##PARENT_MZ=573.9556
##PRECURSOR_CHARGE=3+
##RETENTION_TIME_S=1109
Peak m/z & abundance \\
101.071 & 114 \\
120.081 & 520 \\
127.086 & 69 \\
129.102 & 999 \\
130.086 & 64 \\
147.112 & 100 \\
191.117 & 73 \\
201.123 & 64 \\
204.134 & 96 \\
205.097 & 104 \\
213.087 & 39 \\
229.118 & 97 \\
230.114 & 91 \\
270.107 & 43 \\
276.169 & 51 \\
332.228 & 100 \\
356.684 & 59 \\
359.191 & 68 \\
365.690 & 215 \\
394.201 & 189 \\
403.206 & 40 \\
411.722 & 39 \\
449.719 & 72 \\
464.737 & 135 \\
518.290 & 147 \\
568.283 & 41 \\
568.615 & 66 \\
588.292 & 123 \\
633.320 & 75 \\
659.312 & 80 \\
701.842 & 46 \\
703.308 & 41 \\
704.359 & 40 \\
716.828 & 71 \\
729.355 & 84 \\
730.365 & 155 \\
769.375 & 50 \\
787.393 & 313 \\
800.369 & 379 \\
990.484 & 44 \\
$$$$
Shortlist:
* FGLKEETQGPDGEKGK (99%)
PTMs: none
Elemental formula: C74H118N20O27
Mass error: -1.5 ppm
Intensity explained: 74%
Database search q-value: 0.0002
From protein: Complement C4 (LOC106573398, A0ABM3EVL7)
Residues: 268-283
Organism: Salmo salar
Precursor neutral mass: 1718.845 Da
Residues whose order the peaks leave open: F1-G2, K4-E6, G12-E13
Fragment assignments: [(147.11, "y1"), (204.13, "y2"), (332.23, "y3"), (518.29, "y5"), (633.32, "y6"), (730.37, "y7"), (365.69, "y7^2+"), (787.39, "y8"), (394.20, "y8^2+"), (701.84, "y13^2+"), (205.10, "b2"), (704.36, "b6"), (403.21, "b7^2+"), (990.48, "b9"), (129.10, "y1-H2O"), (130.09, "y1-NH3"), (356.68, "y7-H2O^2+"), (769.38, "y8-H2O"), (449.72, "y9-NH3^2+"), (568.28, "prec-NH3^3+"), (213.09, "internal-PD"), (230.11, "internal-TQ"), (270.11, "internal-GPD"), (101.07, "immonium Q"), (120.08, "immonium F"), (568.62, "prec-NH3^3+ iso1")]

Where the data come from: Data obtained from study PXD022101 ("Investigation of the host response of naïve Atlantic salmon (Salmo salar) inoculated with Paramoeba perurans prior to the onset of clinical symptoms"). Taxon: Salmo salar. The sample: material: blood serum. Peptides were generated by digestion with trypsin. Fragmentation: HCD; instrument: Q Exactive.